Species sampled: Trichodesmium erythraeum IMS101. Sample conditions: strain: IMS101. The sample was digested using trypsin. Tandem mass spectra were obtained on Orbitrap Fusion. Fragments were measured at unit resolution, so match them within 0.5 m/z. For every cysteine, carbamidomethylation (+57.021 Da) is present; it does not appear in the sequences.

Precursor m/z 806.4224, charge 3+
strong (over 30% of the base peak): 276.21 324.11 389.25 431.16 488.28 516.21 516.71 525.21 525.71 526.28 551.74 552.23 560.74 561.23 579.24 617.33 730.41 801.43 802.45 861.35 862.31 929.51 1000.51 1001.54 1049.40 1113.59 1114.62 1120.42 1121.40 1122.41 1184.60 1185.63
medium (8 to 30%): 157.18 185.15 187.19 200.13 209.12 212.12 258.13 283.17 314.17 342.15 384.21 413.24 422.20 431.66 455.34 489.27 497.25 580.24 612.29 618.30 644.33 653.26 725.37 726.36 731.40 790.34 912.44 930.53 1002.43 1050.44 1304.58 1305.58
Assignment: AHDPGTPNAMGAIAIAQAIEVLEK
Confidence in the match: 0.99
Could also be: nothing close
Formula: C105H173N29O34S | Cleavages seen: 17 of 23 | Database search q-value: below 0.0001 | Source protein: Aminotransferase, class V (Tery_0201, Q119Y4) | Residues: 286-309 | Protein's organism: Trichodesmium erythraeum | Neutral mass: 2416.245 Da
Fragment annotation: 1120.42 b12; 1000.51 y9; 1121.40 b12 isotope; 1001.54 y9 isotope; 617.33 y5; 730.41 y6; 801.43 y7; 1184.60 y11; 560.74 b12++; 579.24 b6; 525.21 b11++; 324.11 b3; 1185.63 y11 isotope; 1113.59 y10; 488.28 y4; 861.35 b9; 929.51 y8; 1114.62 y10 isotope; 802.45 y7 isotope; 276.21 y2; 431.16 b9++; 389.25 y3; 1049.40 b11; 862.31 b9 isotope; 912.44 y8-NH3; 1304.58 b14; 1305.58 b14 isotope; 930.53 y8 isotope; 209.12 b2; 258.13 y2-H2O; 790.34 b8; 731.40 y6 isotope; 618.30 y5 isotope; 489.27 y4 isotope; 653.26 b14++; 580.24 b6 isotope